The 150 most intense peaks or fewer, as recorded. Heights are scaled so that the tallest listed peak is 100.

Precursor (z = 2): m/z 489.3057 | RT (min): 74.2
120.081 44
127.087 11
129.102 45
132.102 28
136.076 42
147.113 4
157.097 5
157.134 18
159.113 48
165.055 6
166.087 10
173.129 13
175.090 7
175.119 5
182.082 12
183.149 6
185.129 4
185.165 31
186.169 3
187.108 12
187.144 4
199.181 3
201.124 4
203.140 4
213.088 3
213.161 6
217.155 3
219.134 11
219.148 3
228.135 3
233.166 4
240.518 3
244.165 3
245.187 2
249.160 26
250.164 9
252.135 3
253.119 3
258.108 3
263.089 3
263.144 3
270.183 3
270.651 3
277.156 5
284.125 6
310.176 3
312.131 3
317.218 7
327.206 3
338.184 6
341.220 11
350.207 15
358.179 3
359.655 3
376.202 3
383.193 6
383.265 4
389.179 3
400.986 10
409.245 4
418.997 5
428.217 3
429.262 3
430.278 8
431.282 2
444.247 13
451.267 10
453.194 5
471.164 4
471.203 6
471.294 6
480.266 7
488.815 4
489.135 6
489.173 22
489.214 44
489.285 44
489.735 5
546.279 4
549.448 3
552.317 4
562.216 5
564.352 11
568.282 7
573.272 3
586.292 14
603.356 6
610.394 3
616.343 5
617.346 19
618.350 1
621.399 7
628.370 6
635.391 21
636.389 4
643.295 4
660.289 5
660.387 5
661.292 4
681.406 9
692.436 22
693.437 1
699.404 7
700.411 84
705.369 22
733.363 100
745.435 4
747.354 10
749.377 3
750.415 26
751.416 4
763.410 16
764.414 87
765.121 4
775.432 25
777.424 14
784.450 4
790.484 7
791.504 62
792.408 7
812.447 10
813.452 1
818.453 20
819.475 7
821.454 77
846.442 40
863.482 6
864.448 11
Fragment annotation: 147.113 = y1; 310.176 = y2; 409.245 = y3; 621.399 = y5; 692.436 = y6; 791.504 = y7; 187.108 = b2; 129.102 = y1-H2O; 159.113 = a2; 136.076 = imm. Y; 693.437 = y6 iso1
Leading candidate: SVVAVLVYK, very likely, 90%
Modifications: none
Calculated mass: 976.5957 Da
Mass error: +1.2 ppm
Backbone bonds with an ion: 6 of 8
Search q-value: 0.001
Protein: Toll-like receptor 4 (TLR4, O00206)
Measured neutral mass: 976.597 Da
Residues the ladder does not order: S1-V2, V5-L6
Likely co-fragmented peptide: GVADALLYR [z=2] - 157.097 = b2; 175.119 = y1; 228.135 = b3; 338.184 = y2; 451.267 = y3; 564.352 = y4; 635.391 = y5; 750.415 = y6; 821.454 = y7

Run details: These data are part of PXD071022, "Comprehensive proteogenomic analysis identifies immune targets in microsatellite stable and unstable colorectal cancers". The sample under study is from Homo sapiens. The peptides were not produced by a protease digestion step. Instrument used: Orbitrap Ascend.